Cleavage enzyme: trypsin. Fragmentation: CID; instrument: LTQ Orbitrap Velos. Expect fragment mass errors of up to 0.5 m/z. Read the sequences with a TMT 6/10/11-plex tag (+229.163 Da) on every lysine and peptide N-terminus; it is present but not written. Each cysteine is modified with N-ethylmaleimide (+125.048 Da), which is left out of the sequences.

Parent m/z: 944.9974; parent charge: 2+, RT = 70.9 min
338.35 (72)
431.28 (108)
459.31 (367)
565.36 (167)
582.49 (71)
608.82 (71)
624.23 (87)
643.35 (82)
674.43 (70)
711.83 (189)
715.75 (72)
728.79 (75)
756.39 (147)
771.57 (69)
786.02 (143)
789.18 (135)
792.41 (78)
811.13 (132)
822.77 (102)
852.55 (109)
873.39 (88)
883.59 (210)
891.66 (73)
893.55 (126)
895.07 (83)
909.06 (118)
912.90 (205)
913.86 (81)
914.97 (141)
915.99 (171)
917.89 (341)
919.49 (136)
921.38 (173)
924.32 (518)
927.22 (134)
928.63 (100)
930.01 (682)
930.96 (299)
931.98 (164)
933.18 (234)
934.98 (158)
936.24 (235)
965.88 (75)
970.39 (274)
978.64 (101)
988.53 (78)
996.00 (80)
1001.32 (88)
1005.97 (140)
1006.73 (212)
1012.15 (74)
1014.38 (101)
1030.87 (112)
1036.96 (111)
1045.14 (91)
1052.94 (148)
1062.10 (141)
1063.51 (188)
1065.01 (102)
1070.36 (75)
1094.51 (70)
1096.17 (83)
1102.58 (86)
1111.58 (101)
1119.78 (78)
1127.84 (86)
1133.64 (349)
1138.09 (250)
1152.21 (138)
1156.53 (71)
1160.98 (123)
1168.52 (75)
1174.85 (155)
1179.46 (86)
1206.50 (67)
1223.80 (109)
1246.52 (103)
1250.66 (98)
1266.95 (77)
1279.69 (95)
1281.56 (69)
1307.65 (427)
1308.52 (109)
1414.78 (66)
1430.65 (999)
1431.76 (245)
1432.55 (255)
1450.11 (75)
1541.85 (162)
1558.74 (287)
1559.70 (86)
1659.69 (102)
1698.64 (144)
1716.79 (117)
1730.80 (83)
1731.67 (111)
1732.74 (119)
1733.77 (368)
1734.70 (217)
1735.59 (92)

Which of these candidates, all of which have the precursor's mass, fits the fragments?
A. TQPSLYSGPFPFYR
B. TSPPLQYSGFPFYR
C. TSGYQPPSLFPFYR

A fits best. Tally of matched b and y ions: 18 for A, 8 for B and 6 for C.

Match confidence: confident
Matched peaks: y2 +YR at 338.35, y4 +PF at 582.49, y7 +GPF at 883.59, y8 +S at 970.39, y9 +Y at 1133.64, y10 +L at 1246.52, y12 +PS at 1430.65, y12++ at 715.75, y13 +Q at 1558.74, b2 +TQ at 459.31, b4 +PS at 643.35, b5 +L at 756.39, b6 +Y at 919.49, b8 +SG at 1063.51, b10 +PF at 1307.65, b7-H2O at 988.53, a2 at 431.28, a6 at 891.66, prec-H2O++ at 936.24, b10 isotope at 1308.52, y12 isotope at 1431.76, y13 isotope at 1559.70